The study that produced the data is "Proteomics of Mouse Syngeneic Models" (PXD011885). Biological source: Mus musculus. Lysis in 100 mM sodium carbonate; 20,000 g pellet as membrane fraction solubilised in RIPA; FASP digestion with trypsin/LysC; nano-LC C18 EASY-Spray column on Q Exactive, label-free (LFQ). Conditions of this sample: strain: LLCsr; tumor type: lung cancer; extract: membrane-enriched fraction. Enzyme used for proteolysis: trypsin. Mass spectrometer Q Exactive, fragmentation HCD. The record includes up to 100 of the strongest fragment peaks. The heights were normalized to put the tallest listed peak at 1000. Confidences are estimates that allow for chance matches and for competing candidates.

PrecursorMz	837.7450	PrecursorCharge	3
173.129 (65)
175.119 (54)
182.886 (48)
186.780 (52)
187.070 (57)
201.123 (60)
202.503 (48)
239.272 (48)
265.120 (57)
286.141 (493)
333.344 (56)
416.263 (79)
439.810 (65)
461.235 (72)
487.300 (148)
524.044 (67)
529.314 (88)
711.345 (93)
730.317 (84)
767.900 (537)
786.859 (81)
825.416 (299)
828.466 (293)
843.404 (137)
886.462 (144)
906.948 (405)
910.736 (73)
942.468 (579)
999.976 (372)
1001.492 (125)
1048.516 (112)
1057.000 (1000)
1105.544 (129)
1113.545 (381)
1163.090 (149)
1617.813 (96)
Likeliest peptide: ADVLNDAYDSANRYDELVAGALR (confident, 99%)
Molecular formula: C107H167N31O39; Bonds covered: 11 of 22; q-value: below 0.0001; Protein: Nesprin-2 (Syne2, Q6ZWQ0); Protein positions: 3239-3261; Organism: Mus musculus; Precursor neutral mass: 2510.213 Da
Assigned peaks:
- y1, 175.12
- b2, 187.07
- b3, 286.14
- y4, 416.26
- y5, 487.30
- y14^2+, 767.90
- y15^2+, 825.42
- y16^2+, 906.95
- y17^2+, 942.47
- y18^2+, 999.98
- y19^2+, 1057.00
- y20^2+, 1113.55
- y21^2+, 1163.09